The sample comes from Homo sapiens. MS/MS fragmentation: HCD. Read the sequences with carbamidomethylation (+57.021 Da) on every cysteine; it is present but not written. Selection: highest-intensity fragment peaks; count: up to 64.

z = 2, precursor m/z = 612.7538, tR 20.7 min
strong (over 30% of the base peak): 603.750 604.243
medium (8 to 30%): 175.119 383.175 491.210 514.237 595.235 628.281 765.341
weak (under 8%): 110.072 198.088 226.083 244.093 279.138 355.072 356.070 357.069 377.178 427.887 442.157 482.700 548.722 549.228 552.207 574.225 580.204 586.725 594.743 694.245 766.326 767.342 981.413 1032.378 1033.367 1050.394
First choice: QDSEHNHSDR
Match probability: 99%
Modified residues: none
Chemical formula: C46H69N19O21
Precursor mass error: +1.2 ppm
Explained intensity: 84%
Cleavages seen: 7 of 9
Protein's organism: Homo sapiens
Observed mass: 1223.493 Da
Residues whose order the peaks leave open: S3-E4, S8-D9
Matched peaks: imm H (110.072), y1 (175.119), b2-H2O (226.083), b2 (244.093), y3 (377.178), y6^2 (383.175), b4-H2O (442.157), y8-NH3^2 (482.700), y8^2 (491.210), y4 (514.237), y9^2 (548.722), b5-NH3 (580.204), p-H2O^2 (603.750), p-NH3^2 (604.243), y5 (628.281), b6-NH3 (694.245), y6 (765.341), y8 (981.413), b9-H2O (1032.378), b9-NH3 (1033.367), b9 (1050.394)